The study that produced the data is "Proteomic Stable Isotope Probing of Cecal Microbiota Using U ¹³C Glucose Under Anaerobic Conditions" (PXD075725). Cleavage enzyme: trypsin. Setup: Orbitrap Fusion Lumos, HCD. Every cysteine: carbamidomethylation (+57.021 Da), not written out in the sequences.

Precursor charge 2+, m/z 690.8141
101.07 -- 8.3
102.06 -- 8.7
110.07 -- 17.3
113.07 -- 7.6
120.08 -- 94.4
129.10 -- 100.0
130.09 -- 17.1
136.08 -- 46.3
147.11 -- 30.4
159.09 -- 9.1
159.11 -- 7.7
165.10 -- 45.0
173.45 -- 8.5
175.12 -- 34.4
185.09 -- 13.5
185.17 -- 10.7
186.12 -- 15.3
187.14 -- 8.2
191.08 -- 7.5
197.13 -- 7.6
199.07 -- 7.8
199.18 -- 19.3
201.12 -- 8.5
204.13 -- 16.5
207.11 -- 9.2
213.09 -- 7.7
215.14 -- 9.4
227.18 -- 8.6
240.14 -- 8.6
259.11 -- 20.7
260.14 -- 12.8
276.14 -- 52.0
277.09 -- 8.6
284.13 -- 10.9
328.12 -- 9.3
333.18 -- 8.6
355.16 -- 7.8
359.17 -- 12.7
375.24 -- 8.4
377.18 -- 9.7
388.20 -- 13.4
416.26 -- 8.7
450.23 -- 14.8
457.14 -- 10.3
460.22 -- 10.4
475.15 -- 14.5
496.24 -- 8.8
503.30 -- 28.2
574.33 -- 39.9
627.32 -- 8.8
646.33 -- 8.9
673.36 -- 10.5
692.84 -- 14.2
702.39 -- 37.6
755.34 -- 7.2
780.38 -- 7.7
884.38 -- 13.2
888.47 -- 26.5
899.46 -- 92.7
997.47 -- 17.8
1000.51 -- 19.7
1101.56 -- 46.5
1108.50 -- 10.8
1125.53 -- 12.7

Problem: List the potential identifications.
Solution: {"ESEM(+15.99)WQAGATVR": "99%"}

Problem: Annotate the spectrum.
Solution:
y1	175.12
y3	375.24
y5	503.30
y6	574.33
y7	702.39
y8	888.47
b2-H2O	199.07
b3-H2O	328.12
b4-H2O	475.15
a1	102.06
imm. Q	101.07
imm. W	159.09

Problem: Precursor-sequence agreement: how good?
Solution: We calculate m/z 690.8143, so the error is -0.2 ppm.

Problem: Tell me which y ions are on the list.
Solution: y1, y3, y5, y6, y7 and y8.